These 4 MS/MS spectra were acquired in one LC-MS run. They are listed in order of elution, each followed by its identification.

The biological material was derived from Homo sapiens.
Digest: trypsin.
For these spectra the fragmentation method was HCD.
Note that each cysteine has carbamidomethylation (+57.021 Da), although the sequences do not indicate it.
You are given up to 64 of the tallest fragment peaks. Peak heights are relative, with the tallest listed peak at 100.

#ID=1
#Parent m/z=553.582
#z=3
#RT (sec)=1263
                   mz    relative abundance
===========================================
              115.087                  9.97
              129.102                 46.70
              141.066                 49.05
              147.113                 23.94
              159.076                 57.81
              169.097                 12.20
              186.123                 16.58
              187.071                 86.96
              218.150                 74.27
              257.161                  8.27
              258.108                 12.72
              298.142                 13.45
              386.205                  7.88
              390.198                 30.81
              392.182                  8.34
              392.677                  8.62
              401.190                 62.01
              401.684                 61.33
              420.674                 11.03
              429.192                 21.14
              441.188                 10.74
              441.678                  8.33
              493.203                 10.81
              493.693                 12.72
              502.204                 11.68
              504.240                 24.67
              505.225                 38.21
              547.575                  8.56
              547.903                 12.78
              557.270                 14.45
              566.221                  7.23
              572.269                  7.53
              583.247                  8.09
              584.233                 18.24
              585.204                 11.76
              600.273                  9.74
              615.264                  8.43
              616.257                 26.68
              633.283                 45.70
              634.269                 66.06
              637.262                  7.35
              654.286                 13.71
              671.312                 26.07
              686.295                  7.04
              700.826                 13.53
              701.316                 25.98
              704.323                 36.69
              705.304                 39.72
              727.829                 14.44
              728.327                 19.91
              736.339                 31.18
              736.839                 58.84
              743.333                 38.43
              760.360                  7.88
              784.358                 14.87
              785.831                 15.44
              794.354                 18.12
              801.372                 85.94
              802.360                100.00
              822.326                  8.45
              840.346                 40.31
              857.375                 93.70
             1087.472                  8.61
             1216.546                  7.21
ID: ADAGKEGNNPAEN[+0.9840]GDAK
Confidence: almost certain, 99%
Calculated monoisotopic mass: 1657.7180 Da
Matched intensity: 66%
Cleavages seen: 12 of 16
Order not shown by the fragments: G4-E6, G7-N8, G14-D15
Labelled peaks: 147.113 -> y1 | 218.150 -> y2 | 390.198 -> y4 | 505.225 -> y5 | 634.269 -> y6 | 705.304 -> y7 | 802.360 -> y8 | 401.684 -> y8²⁺ | 1087.472 -> y11 | 701.316 -> y14²⁺ | 736.839 -> y15²⁺ | 794.354 -> y16²⁺ | 187.071 -> b2 | 258.108 -> b3 | 572.269 -> b6 | 743.333 -> b8 | 857.375 -> b9 | 429.192 -> b9²⁺ | 129.102 -> y1-H2O | 616.257 -> y6-H2O | 392.677 -> y8-H2O²⁺ | 727.829 -> y15-H2O²⁺ | 728.327 -> y15-NH3²⁺ | 785.831 -> y16-NH3²⁺ | 840.346 -> b9-NH3 | 420.674 -> b9-NH3²⁺ | 159.076 -> a2 | 547.575 -> precursor-H2O³⁺ | 547.903 -> precursor-NH3³⁺ | 169.097 -> int(PA) | 186.123 -> int(GK) | 257.161 -> int(AGK) | 298.142 -> int(PAE) | 386.205 -> int(AGKE)

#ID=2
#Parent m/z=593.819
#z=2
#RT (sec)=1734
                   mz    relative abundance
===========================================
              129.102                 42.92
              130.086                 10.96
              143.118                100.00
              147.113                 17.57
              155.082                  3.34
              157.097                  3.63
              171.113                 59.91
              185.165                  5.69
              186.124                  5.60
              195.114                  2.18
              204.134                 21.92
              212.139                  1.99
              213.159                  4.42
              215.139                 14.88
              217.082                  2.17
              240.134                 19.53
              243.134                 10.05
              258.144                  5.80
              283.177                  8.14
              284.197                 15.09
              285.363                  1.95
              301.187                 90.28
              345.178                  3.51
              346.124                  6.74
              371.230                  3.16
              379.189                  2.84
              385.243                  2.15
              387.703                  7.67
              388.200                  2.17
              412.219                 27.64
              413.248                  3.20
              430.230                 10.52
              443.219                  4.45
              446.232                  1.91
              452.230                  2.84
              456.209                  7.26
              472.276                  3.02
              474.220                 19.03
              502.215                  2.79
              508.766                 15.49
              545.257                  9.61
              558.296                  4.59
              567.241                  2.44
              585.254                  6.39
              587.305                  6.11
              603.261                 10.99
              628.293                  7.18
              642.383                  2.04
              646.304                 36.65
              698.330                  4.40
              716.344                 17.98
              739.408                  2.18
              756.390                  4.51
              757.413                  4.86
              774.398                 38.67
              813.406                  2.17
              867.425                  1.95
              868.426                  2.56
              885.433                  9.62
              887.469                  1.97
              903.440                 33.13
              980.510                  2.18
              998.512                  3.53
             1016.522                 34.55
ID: AVLEKTDEPGK
Confidence: almost certain, 99%
Calculated monoisotopic mass: 1185.6241 Da
Matched intensity: 89%
Cleavages seen: 10 of 10
Order not shown by the fragments: none
Labelled peaks: 147.113 -> y1 | 204.134 -> y2 | 301.187 -> y3 | 430.230 -> y4 | 545.257 -> y5 | 646.304 -> y6 | 774.398 -> y7 | 387.703 -> y7²⁺ | 903.440 -> y8 | 1016.522 -> y9 | 508.766 -> y9²⁺ | 558.296 -> y10²⁺ | 171.113 -> b2 | 284.197 -> b3 | 642.383 -> b6 | 757.413 -> b7 | 129.102 -> y1-H2O | 130.086 -> y1-NH3 | 186.124 -> y2-H2O | 283.177 -> y3-H2O | 412.219 -> y4-H2O | 628.293 -> y6-H2O | 756.390 -> y7-H2O | 379.189 -> y7-NH3²⁺ | 885.433 -> y8-H2O | 443.219 -> y8-H2O²⁺ | 998.512 -> y9-H2O | 143.118 -> a2 | 155.082 -> int(PG) | 185.165 -> int(VL-CO) | 213.159 -> int(VL) | 215.139 -> int(LE-CO) | 217.082 -> int(TD) | 240.134 -> int(EK-H2O) | 243.134 -> int(LE) | 258.144 -> int(EK) | 345.178 -> int(KTD) | 346.124 -> int(TDE) | 371.230 -> int(LEK) | 472.276 -> int(LEKT) | 474.220 -> int(EKTD)

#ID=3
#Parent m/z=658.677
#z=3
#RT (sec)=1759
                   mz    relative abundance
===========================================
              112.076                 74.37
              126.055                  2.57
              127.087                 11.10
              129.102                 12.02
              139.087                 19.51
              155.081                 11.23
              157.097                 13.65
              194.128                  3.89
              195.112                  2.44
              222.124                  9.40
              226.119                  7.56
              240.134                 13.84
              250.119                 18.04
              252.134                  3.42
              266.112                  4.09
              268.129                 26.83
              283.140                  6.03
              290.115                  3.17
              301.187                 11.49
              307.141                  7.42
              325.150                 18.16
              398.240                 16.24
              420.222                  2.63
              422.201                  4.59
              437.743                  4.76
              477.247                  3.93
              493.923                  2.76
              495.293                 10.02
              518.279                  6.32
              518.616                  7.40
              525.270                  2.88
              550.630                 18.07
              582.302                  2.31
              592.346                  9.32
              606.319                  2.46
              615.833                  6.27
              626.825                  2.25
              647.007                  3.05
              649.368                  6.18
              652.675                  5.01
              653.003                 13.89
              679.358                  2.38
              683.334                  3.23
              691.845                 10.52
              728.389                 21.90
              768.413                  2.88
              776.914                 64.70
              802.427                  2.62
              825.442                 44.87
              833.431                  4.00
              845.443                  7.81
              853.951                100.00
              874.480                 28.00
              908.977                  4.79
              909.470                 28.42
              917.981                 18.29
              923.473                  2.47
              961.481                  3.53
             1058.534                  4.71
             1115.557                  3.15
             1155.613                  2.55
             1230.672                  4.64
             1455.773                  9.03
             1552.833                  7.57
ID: [+42.0106]-PQGPPPQGGNKPQGPPPPGK
Confidence: almost certain, 99%
Calculated monoisotopic mass: 1973.0119 Da
Matched intensity: 85%
Cleavages seen: 12 of 19
Order not shown by the fragments: P6-Q7, G8-K11, P12-Q13, P18-K20
Labelled peaks: 301.187 -> y3 | 398.240 -> y4 | 495.293 -> y5 | 592.346 -> y6 | 649.368 -> y7 | 874.480 -> y9 | 437.743 -> y9²⁺ | 615.833 -> y13²⁺ | 1455.773 -> y15 | 728.389 -> y15²⁺ | 1552.833 -> y16 | 776.914 -> y16²⁺ | 825.442 -> y17²⁺ | 550.630 -> y17³⁺ | 853.951 -> y18²⁺ | 917.981 -> y19²⁺ | 268.129 -> b2 | 325.150 -> b3 | 422.201 -> b4 | 691.845 -> b14²⁺ | 129.102 -> y1-H2O | 845.443 -> y18-NH3²⁺ | 909.470 -> y19-NH3²⁺ | 250.119 -> b2-H2O | 307.141 -> b3-H2O | 683.334 -> b14-NH3²⁺ | 112.076 -> a1 | 240.134 -> a2 | 652.675 -> precursor-H2O³⁺ | 653.003 -> precursor-NH3³⁺ | 127.087 -> int(GP-CO) | 155.081 -> int(GP) | 195.112 -> int(PP) | 226.119 -> int(PQ) | 252.134 -> int(GPP) | 283.140 -> int(QGP) | 420.222 -> int(PPPQ) | 477.247 -> int(PPPQG) | 582.302 -> int(PQGGNK)

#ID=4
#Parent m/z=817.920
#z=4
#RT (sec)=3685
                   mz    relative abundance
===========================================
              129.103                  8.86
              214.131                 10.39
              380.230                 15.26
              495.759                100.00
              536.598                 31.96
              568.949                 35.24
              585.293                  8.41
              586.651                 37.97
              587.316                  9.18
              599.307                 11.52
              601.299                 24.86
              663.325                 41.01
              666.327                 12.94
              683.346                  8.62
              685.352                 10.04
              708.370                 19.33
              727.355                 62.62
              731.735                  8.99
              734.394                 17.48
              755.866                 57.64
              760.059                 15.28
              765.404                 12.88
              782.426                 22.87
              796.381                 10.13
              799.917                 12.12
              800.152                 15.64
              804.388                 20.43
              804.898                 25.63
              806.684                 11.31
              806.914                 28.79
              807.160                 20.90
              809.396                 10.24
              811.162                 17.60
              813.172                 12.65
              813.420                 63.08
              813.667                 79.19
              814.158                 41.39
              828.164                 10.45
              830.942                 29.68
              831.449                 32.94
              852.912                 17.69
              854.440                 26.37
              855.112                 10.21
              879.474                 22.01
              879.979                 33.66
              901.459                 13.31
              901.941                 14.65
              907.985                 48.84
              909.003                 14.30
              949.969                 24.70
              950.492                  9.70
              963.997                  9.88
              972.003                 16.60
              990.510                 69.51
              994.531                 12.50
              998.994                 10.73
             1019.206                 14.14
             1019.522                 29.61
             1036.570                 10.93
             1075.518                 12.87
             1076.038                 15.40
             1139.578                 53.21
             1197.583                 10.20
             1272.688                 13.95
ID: GRPQGPPQQGGHQQGPPPPPPGKPQGPPPQGGR selected as M+1
Confidence: highly likely, 90%
Calculated monoisotopic mass: 3266.6558 Da
Matched intensity: 70%
Cleavages seen: 14 of 32
Order not shown by the fragments: G1-R2, P3-H12, P21-G22, P24-Q25, P27-R33
Labelled peaks: 708.370 -> y7 | 765.404 -> y8 | 990.510 -> y10 | 495.759 -> y10²⁺ | 1272.688 -> y13 | 782.426 -> y16²⁺ | 830.942 -> y17²⁺ | 879.474 -> y18²⁺ | 586.651 -> y18³⁺ | 907.985 -> y19²⁺ | 972.003 -> y20²⁺ | 214.131 -> b2 | 1197.583 -> b12 | 599.307 -> b12²⁺ | 663.325 -> b13²⁺ | 727.355 -> b14²⁺ | 755.866 -> b15²⁺ | 804.388 -> b16²⁺ | 536.598 -> b16³⁺ | 852.912 -> b17²⁺ | 568.949 -> b17³⁺ | 901.459 -> b18²⁺ | 601.299 -> b18³⁺ | 949.969 -> b19²⁺ | 1075.518 -> b22²⁺ | 1139.578 -> b23²⁺ | 760.059 -> b23³⁺ | 813.172 -> precursor-H2O⁴⁺ | 813.420 -> precursor-NH3⁴⁺ | 380.230 -> int(PPGK) | 813.667 -> precursor-NH3⁴⁺+i | 831.449 -> y17²⁺+i | 879.979 -> y18²⁺+i